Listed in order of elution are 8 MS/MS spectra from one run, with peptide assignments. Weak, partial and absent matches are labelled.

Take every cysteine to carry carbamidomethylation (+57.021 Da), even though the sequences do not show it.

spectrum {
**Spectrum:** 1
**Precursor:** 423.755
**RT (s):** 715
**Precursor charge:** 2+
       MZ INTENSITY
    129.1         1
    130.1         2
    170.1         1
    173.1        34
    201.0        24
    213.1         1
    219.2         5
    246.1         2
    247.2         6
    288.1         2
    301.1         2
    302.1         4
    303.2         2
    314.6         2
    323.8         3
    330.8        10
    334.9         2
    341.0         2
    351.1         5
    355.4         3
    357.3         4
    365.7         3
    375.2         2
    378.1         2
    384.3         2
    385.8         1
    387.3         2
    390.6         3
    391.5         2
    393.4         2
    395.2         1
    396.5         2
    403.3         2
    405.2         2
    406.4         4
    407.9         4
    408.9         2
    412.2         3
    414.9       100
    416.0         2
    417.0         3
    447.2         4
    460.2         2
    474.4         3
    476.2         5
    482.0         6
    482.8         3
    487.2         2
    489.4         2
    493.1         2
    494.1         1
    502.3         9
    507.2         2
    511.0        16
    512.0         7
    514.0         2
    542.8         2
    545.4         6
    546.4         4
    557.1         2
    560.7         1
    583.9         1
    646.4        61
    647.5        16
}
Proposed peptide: TVTASVLR
Confidence: 65%
Also possible: something else (prob. 35%)
Observed mass: 845.495 Da
Assigned peaks: 173.1 is a2 | 201.0 is b2 | 302.1 is b3 | 387.3 is y3 | 414.9 is p-H2O^2 | 474.4 is y4 | 545.4 is y5 | 646.4 is y6 | 647.5 is y6 13C

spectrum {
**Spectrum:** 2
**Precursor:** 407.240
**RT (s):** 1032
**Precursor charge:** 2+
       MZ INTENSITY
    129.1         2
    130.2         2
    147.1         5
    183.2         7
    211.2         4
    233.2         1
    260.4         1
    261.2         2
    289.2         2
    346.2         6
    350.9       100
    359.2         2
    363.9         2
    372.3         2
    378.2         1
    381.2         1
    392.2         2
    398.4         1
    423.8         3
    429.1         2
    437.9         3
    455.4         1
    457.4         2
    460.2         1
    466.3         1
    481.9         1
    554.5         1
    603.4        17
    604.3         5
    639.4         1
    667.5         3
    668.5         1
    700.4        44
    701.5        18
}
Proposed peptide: LPDEVLK
Confidence: 85%
Also possible: something else (prob. 15%)
Observed mass: 812.465 Da
Assigned peaks: 129.1 is y1-H2O | 130.2 is y1-NH3 | 147.1 is y1 | 183.2 is a2 | 211.2 is b2 | 350.9 is y6^2 | 603.4 is y5 | 604.3 is y5 13C | 667.5 is b6 | 668.5 is b6 13C | 700.4 is y6 | 701.5 is y6 13C

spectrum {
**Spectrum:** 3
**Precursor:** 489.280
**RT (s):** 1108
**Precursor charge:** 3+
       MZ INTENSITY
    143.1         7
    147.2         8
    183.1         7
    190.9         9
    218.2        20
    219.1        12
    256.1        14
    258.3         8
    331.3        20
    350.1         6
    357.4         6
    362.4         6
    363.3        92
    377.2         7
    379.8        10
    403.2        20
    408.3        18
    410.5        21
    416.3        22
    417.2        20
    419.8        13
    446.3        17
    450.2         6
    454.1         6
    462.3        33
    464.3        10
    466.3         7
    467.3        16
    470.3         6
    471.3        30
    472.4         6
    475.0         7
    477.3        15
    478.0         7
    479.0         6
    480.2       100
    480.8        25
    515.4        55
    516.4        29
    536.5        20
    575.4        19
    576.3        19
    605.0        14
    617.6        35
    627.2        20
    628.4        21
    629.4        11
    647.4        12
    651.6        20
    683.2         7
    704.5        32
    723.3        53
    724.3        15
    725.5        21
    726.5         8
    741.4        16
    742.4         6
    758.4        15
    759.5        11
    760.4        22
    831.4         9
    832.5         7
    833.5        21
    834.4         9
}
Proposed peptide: EGAHGAAFPLVIRK
Confidence: 95%
Observed mass: 1464.818 Da
Assigned peaks: 147.2 is y1 | 258.3 is b3 or y4^2 | 362.4 is b8-H2O^2 | 363.3 is y6^2 | 377.2 is b4-H2O | 416.3 is y3 | 419.8 is b9^2 | 467.3 is b10-H2O^2 | 515.4 is y4 | 536.5 is y10^2 | 576.3 is b7-H2O | 605.0 is y11^2 | 628.4 is y5 | 629.4 is y5 13C | 651.6 is b13-H2O^2 | 723.3 is b8-H2O | 724.3 is b8-H2O 13C | 725.5 is y6 | 726.5 is y6 13C | 741.4 is b8 | 742.4 is b8 13C

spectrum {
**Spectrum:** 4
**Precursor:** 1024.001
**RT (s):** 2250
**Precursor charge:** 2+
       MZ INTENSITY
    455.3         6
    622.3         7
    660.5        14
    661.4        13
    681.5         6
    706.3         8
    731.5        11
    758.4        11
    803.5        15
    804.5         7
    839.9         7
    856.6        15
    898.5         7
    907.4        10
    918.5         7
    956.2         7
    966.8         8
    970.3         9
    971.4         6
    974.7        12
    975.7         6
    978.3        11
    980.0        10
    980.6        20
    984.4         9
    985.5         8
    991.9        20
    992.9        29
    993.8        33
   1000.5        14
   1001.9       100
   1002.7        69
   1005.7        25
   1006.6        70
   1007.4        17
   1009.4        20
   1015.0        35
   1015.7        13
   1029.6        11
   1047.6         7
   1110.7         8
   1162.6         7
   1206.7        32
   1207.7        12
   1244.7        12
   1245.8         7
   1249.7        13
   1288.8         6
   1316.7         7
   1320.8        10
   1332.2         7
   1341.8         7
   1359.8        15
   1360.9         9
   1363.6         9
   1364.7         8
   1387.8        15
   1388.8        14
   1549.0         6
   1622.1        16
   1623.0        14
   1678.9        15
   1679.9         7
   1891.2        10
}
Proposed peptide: no peptide assigned
Observed mass: 2045.987 Da

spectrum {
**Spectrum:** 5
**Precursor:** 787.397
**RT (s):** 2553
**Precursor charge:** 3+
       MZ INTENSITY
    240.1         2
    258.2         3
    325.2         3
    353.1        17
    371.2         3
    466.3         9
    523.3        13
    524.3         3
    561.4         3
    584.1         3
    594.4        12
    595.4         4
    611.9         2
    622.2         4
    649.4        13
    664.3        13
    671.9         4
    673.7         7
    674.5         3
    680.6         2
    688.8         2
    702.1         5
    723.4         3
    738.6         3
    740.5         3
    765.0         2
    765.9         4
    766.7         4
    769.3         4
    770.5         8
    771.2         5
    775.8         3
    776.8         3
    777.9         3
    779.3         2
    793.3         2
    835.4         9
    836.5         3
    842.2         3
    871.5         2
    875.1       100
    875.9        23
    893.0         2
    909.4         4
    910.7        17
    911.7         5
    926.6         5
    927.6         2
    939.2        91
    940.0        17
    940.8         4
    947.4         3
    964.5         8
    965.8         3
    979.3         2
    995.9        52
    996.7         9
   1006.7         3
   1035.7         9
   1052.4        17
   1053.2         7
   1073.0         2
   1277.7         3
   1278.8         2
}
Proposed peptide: EQILGAPVTCNFEYNPRPVR
Confidence: 90%
Observed mass: 2359.169 Da
Assigned peaks: 240.1 is b2-H2O | 258.2 is b2 | 353.1 is b3-H2O or y3-H2O | 466.3 is b4-H2O | 523.3 is b5-H2O | 594.4 is b6-H2O | 664.3 is y17^3 | 875.1 is y14^2 | 909.4 is b9 | 910.7 is y15^2 | 939.2 is y16^2 | 995.9 is y17^2 or b17^2 | 1052.4 is y18^2

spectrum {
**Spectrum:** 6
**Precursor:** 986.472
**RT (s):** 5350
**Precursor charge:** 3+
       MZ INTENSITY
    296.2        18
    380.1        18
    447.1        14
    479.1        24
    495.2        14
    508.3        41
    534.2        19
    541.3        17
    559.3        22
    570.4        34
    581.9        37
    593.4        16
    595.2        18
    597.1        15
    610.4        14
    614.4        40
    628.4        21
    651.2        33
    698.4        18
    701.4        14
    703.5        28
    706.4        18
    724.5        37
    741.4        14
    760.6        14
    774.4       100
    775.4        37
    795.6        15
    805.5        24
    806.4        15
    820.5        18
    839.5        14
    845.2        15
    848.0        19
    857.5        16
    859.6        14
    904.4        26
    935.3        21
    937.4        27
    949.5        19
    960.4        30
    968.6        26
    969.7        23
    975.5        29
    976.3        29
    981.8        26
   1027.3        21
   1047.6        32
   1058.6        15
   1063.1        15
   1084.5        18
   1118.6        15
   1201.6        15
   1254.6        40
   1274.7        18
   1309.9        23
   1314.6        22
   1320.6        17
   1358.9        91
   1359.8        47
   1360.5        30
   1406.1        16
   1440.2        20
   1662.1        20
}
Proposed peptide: unidentified
Observed mass: 2956.394 Da

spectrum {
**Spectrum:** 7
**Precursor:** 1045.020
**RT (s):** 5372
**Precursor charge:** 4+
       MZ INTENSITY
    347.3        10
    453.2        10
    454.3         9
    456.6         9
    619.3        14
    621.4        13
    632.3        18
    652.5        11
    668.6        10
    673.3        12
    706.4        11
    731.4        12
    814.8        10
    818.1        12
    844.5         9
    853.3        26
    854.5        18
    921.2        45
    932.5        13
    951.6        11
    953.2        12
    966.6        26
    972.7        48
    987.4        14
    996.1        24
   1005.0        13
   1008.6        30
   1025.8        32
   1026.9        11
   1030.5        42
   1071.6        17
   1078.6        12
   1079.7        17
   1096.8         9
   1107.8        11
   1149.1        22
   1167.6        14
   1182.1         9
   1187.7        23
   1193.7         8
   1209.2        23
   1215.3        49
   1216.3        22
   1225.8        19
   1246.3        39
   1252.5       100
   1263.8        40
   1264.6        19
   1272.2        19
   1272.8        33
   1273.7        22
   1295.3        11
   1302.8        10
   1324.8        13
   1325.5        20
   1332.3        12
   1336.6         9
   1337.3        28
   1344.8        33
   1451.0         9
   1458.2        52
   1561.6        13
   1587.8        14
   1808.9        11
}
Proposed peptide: LYDEVDTHPYEVSLQILREELQQDPAEIFSTIEEK
Confidence: 90%
Observed mass: 4176.051 Da
Assigned peaks: 619.3 is y5 | 632.3 is y11^2 | 706.4 is y6 | 731.4 is b12^2 | 818.1 is y14^2 | 853.3 is y7 | 966.6 is y8 | 1008.6 is b17^2 | 1071.6 is b27^3 | 1078.6 is y9-NH3 | 1263.8 is y11 | 1264.6 is y11 13C | 1272.2 is b21^2 | 1336.6 is b22^2 | 1344.8 is b34^3 or b11-H2O | 1458.2 is b24^2

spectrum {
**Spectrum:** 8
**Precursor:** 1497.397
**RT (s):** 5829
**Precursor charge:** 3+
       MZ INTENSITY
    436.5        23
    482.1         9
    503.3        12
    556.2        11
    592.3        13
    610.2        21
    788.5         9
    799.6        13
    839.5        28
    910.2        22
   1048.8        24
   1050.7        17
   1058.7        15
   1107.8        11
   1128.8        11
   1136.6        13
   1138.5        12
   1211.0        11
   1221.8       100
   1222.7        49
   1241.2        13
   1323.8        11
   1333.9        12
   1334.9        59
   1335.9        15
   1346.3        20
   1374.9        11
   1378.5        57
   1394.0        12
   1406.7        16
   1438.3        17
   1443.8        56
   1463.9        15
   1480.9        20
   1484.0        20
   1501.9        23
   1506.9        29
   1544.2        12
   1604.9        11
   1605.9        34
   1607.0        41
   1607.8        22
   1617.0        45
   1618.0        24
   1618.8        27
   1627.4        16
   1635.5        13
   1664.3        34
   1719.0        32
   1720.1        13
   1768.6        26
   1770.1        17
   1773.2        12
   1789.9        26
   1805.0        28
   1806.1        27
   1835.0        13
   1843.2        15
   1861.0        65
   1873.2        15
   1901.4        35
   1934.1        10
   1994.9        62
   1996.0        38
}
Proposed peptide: no reliable match
Observed mass: 4489.169 Da

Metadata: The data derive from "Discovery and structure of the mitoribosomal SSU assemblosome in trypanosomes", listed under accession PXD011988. Sampled organism(s): Trypanosoma brucei brucei TREU927. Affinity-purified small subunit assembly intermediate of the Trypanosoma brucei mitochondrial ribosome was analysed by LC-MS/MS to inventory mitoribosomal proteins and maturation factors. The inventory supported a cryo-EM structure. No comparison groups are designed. Recorded for this sample: strain: TREU927; material: affinity-purified mitoribosomal small subunit assembly intermediate. The proteins were cleaved with trypsin. Data were collected on LTQ Orbitrap Elite. MS2 resolution: low (0.5 m/z tolerance).